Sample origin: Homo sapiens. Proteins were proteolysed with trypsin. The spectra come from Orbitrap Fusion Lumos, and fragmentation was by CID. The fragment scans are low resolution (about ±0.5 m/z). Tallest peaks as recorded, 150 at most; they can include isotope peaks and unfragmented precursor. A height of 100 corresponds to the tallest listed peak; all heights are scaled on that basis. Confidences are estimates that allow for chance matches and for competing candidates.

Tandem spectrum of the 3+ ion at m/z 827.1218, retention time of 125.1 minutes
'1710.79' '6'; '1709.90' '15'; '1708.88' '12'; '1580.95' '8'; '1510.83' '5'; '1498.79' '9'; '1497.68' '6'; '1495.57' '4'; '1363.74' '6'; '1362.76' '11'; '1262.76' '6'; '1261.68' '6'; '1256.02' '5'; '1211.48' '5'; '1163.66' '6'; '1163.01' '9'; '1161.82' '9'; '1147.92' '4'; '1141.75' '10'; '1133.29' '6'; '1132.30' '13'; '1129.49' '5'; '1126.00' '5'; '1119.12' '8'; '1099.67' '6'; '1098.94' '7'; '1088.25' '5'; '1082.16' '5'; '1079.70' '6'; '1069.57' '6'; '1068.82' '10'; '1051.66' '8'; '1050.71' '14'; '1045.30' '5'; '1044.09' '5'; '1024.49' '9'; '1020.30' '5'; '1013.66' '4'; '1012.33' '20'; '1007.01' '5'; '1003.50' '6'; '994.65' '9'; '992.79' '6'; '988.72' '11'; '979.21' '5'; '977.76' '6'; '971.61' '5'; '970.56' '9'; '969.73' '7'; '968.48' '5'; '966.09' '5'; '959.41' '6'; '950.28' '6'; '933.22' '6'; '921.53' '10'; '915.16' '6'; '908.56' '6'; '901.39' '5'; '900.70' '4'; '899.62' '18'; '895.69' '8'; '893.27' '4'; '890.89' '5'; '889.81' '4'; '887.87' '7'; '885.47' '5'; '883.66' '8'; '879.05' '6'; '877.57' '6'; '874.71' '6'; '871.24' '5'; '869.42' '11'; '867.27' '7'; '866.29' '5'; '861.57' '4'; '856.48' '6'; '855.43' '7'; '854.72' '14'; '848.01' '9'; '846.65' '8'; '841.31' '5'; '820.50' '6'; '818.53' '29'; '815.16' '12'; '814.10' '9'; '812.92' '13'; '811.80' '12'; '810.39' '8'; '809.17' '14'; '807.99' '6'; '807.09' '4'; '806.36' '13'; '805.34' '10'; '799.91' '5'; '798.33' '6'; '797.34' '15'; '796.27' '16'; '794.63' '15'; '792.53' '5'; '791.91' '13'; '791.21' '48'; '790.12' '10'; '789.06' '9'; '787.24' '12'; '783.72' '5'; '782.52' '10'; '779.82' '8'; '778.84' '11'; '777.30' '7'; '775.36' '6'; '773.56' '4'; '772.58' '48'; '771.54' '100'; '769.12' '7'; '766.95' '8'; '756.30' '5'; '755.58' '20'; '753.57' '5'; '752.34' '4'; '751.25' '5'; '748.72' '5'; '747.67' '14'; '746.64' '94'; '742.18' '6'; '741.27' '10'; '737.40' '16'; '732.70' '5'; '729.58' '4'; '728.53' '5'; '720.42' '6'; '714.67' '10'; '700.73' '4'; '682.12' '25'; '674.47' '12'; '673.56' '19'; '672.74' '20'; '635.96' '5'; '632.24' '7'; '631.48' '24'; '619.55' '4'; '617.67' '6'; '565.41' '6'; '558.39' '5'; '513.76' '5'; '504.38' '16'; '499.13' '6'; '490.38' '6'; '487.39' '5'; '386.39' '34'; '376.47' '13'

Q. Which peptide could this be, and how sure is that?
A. (tmt)-LLDGIQDNYTFAQPGIQK(tmt), 0.99

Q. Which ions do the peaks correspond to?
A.
  771.54 y5
  746.64 b11-H2O++
  791.21 b12++
  772.58 y5 13C
  386.39 y5++
  682.12 b10++
  631.48 b9++
  755.58 b11++
  899.62 y6
  504.38 y2
  1709.90 b13 13C
  376.47 y1
  806.36 y12++
  1708.88 b13
  988.72 b16++
  1362.76 b10
  869.42 b6
  970.56 y7
  1580.95 b12
  1363.74 b10 13C
  1261.68 b9
  971.61 y7 13C
  900.70 y6 13C